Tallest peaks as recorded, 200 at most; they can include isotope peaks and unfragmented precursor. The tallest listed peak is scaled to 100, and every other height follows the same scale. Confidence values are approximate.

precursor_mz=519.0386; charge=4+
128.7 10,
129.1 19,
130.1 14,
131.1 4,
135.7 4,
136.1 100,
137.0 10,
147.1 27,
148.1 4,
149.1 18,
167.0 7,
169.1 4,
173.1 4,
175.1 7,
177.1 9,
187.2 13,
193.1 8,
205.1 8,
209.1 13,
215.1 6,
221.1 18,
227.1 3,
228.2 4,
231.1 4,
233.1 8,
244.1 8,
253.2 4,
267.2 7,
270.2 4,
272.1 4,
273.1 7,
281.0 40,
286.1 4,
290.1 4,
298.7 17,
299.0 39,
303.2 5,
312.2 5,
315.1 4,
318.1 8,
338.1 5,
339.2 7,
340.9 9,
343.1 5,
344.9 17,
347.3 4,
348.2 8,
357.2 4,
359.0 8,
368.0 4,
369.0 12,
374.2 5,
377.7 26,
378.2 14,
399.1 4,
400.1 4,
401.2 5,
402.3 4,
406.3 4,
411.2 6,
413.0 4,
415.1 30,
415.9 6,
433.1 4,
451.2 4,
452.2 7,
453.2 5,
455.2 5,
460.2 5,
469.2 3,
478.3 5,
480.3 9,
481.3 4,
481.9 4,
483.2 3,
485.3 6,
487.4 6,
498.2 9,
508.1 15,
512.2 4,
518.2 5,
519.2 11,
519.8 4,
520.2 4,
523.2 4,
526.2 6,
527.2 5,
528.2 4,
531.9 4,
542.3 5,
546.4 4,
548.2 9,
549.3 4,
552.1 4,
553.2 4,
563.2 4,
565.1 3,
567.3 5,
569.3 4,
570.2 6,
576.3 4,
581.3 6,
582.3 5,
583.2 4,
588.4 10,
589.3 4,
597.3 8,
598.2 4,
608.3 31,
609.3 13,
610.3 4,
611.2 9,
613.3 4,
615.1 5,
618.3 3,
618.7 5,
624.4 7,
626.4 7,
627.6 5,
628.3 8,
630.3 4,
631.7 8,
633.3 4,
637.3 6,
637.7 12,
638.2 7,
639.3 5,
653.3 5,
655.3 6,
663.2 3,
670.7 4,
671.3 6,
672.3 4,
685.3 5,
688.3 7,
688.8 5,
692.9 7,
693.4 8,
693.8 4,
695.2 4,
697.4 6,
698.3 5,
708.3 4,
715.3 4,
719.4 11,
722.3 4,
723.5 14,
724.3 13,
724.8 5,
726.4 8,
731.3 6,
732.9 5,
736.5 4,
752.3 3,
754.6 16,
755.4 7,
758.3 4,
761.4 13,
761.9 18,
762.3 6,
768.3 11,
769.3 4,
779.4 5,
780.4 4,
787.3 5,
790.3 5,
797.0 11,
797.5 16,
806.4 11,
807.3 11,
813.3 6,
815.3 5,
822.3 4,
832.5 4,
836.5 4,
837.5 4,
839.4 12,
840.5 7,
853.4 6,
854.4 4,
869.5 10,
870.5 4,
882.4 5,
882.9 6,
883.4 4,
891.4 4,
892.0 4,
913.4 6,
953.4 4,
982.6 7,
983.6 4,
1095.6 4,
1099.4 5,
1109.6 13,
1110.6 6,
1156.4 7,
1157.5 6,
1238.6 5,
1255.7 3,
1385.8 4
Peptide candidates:
  YGFIAHEC(+57.02)ILDLRPLKK (prob. 99%)
Chemical formula: C96H153N25O24S | Calculated mass: 2072.1241 Da | Precursor error: +0.6 ppm | Explained intensity: 21% | Bond coverage: 10 of 16
Assigned peaks: Imm-Y at 136.1; y1 at 147.1; y6^2 at 377.7; y1-H2O at 129.1; b2 at 221.1; y12^2 at 761.9; y6 at 754.6; y12^3 at 508.1; y13^2 at 797.0; y7 at 869.5; y9^2 at 548.2; a2 at 193.1; y10^2 at 628.3; y6+i at 755.4; y8 at 982.6; y4 at 485.3; y7+i at 870.5; y8+i at 983.6; y9 at 1095.6; y10 at 1255.7

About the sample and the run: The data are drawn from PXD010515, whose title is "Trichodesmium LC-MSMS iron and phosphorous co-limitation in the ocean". The origin of the sample is Trichodesmium erythraeum IMS101. Recorded for this sample: strain: IMS101. Proteins were subjected to digestion with trypsin. What were the spectra measured on? Orbitrap Fusion. Fragment m/z values are accurate only to about 0.5.